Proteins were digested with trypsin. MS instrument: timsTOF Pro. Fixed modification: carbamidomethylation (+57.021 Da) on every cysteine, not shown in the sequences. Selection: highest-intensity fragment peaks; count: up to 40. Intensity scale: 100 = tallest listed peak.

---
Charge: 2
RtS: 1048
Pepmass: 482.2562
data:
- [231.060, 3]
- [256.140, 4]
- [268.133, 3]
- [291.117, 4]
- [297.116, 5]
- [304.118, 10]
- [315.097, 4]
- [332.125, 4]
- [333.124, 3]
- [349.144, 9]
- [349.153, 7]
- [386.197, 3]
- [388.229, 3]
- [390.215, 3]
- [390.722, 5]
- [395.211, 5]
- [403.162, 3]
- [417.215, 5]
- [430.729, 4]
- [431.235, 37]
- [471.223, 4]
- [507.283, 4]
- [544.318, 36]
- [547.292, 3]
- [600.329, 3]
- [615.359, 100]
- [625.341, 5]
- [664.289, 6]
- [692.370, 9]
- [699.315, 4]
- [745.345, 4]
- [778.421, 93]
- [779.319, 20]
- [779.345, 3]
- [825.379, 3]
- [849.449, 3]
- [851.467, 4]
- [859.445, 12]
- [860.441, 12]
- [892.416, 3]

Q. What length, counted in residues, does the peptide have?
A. Residue count: 9.

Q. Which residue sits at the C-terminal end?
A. The residue is arginine (R).

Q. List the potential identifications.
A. NAYAIQAGR
Chance of being right: 0.99

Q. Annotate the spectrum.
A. y6 615.359; y7 778.421; y4 431.235; y5 544.318; b3 349.153; b3-NH3 332.125; y8 849.449; b4-NH3 403.162